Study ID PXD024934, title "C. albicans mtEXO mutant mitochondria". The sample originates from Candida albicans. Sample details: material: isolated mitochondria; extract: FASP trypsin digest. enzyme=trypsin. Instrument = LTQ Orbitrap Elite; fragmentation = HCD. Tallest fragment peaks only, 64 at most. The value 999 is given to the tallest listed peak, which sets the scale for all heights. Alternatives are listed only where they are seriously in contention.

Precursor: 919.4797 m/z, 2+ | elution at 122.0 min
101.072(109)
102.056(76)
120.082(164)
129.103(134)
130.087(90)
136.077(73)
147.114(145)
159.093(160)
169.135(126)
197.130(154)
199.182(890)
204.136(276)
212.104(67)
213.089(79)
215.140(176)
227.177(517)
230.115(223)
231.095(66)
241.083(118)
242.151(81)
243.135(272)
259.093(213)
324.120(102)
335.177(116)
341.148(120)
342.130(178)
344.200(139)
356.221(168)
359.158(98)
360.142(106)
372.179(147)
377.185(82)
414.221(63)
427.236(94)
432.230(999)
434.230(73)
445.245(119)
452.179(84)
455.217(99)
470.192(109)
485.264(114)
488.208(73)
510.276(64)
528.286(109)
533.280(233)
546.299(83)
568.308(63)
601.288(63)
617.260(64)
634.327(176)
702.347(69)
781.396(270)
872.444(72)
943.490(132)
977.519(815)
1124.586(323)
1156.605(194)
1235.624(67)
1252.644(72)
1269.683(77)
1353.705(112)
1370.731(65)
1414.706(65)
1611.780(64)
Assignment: LIEETQFPVFTTPMGK
Match confidence: 0.99
Other possibilities: none
Formula: C85H132N18O25S; Theoretical neutral mass: 1836.9332 Da; Error: +6.3 ppm; Matched intensity: 80%; Cleavages seen: 13 of 15; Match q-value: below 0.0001; Protein's organism: Candida albicans; Observed mass: 1836.945 Da; Order not shown by the fragments: P8-V9
Fragment matches: 101.072 is imm. Q, 102.056 is imm. E, 120.082 is imm. F, 129.103 is y1-H2O, 130.087 is y1-NH3, 147.114 is y1, 169.135 is internal-PV-CO, 197.130 is internal-PV, 199.182 is a2, 204.136 is y2, 212.104 is internal-TQ-H2O, 215.140 is internal-IE-CO, 227.177 is b2, 230.115 is internal-TQ, 241.083 is internal-EE-H2O, 243.135 is internal-IE, 259.093 is internal-EE, 335.177 is y3, 341.148 is internal-ETQ-H2O, 342.130 is internal-EET-H2O, 344.200 is internal-FPV, 356.221 is b3, 359.158 is internal-ETQ, 360.142 is internal-EET, 372.179 is internal-IEE, 377.185 is internal-TQF, 414.221 is y4-H2O, 432.230 is y4, 445.245 is internal-PVFT, 485.264 is b4, 533.280 is y5, 546.299 is internal-PVFTT, 634.327 is y6, 781.396 is y7, 977.519 is y9, 1124.586 is y10, 1235.624 is y11-NH3, 1252.644 is y11, 1353.705 is y12, 1611.780 is y14